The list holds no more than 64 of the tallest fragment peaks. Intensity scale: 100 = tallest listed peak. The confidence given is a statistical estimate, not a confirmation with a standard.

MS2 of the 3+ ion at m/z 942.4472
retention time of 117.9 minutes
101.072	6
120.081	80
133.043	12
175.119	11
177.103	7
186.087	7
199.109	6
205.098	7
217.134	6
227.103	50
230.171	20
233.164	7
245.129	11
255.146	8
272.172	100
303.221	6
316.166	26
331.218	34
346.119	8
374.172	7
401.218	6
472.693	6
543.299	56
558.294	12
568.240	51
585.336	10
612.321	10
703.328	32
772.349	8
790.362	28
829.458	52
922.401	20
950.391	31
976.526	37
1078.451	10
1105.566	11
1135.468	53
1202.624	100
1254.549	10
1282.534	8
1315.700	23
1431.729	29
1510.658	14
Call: (+229.16)-TPDC(+57.02)SC(+57.02)QGFIDLPEFPFALEPR
P(correct): 0.99
PTMs: a TMT 6/10/11-plex tag on the N-terminus, carbamidomethylation on C4 and carbamidomethylation on C6 | Elemental formula: C124[13C]4H190N29[15N]O38S2 | Calculated mass: 2824.3403 Da | Mass error: -7.3 ppm | Share of listed intensity explained: 90% | Bond coverage: 17 of 21 | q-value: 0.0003 | From protein: Betaine--homocysteine S-methyltransferase 1 (bhmt, Q32LQ4) | Location: 248-269 | Precursor neutral mass: 2824.320 Da | Cleavage: one end was not made by the enzyme | Order not fixed by the main ion series: P2-D3, I10-D11, P16-F17, A18-L19
Fragment assignments:
101.072	6 "imm Q"
120.081	80 "imm F"
133.043	12 "imm C(cam)"
175.119	11 "y1"
177.103	7 "int(GF-CO)"
186.087	7 "int(QG)"
199.109	6 "int(PE-CO)"
205.098	7 "int(GF)"
217.134	6 "int(FP-CO)"
227.103	50 "int(PE)"
230.171	20 "whole tag"
233.164	7 "?"
245.129	11 "int(FP)"
255.146	8 "y2-NH3"
272.172	100 "y2"
303.221	6 "a1"
316.166	26 "int(PFA)"
331.218	34 "b1"
346.119	8 "int(C(+57.02)QG)"
374.172	7 "int(PEF)"
401.218	6 "y3"
472.693	6 "?"
543.299	56 "b3"
558.294	12 "int(PFALE)"
568.240	51 "?"
585.336	10 "y5"
612.321	10 "?"
703.328	32 "b4"
772.349	8 "b5-H2O"
790.362	28 "b5"
829.458	52 "y7"
922.401	20 "a6"
950.391	31 "b6"
976.526	37 "y8"
1078.451	10 "b7"
1105.566	11 "y9"
1135.468	53 "b8"
1202.624	100 "y10"
1254.549	10 "a9"
1282.534	8 "b9"
1315.700	23 "y11"
1431.729	29 "?"
1510.658	14 "b11"

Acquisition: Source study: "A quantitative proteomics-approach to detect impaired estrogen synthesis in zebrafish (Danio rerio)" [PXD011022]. The sample derives from Danio rerio. Recorded for this sample: material: liver; time: 21 days exposure. The peptides result from digestion with trypsin. The mass spectrometer was Q Exactive.